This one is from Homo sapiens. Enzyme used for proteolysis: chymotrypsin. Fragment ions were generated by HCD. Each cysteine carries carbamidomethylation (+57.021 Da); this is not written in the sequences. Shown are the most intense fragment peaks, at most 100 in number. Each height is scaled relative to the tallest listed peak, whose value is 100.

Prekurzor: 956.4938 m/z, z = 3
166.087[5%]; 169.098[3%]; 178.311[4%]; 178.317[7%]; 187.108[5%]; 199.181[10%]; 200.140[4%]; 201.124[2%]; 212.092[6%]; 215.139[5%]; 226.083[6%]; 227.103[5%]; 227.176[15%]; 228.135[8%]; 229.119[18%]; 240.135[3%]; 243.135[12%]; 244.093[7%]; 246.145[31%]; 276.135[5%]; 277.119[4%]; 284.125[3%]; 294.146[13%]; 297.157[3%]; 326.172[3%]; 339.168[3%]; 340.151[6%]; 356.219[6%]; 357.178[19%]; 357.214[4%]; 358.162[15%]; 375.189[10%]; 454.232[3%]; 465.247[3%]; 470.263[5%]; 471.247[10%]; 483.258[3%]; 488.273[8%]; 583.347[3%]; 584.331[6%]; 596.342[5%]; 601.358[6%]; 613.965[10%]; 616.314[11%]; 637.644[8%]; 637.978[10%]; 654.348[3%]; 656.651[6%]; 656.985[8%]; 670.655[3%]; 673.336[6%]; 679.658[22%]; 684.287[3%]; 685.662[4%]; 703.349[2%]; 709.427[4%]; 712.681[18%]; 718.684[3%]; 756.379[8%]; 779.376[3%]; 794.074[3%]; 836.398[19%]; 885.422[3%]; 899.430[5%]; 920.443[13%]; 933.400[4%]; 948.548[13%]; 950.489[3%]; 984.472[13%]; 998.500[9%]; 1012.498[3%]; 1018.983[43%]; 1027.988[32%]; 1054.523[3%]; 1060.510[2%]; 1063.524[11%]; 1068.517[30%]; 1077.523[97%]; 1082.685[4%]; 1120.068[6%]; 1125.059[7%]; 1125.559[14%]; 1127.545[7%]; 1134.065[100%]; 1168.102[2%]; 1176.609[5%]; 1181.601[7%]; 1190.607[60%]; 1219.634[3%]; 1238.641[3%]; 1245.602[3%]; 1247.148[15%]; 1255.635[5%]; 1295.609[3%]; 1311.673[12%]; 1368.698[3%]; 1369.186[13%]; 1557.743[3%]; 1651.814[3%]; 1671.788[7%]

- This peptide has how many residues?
  27 residues in total.

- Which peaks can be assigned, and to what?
  246.145	y2 +NL
375.189	y3 +E
488.273	y4 +L
601.358	y5 +L
357.214	b3 +LKD
616.314	b5 +CV
673.336	b6 +G
899.430	b8 +PE
998.500	b9 +V
1127.545	b10 +E
1255.635	b11 +K
1557.743	b14 +ACA
779.376	b14^2
1671.788	b15 +N
836.398	b15^2
920.443	b17^2 +PA
984.472	b19^2 +AG
1027.988	b20^2 +S
1077.523	b21^2 +V
1134.065	b22^2 +I
1190.607	b23^2 +L
1247.148	b24^2 +L
1311.673	b25^2 +E
1368.698	b26^2 +N
228.135	y2-H2O
229.119	y2-NH3
357.178	y3-H2O
358.162	y3-NH3
470.263	y4-H2O
471.247	y4-NH3
583.347	y5-H2O
584.331	y5-NH3
1369.186	y26-NH3^2
1018.983	b20-H2O^2
1068.517	b21-H2O^2
1125.059	b22-H2O^2
1125.559	b22-NH3^2
1181.601	b23-H2O^2
1238.641	b24-NH3^2
950.489	prec-H2O^3
169.098	internal PA
187.108	internal SV
199.181	internal IL-CO
200.140	internal KA
215.139	internal LE-CO
226.083	internal EN-H2O
227.103	internal PE
227.176	internal IL
240.135	internal PAA
243.135	internal LE
244.093	internal EN
284.125	internal GPE
297.157	internal PAAG
326.172	internal PEV
356.219	internal LLE
483.258	internal PAAGSV
654.348	internal PEVEKA

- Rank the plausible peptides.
  #1 LKDCVGPEVEKACANPAAGSVILLENL - 0.99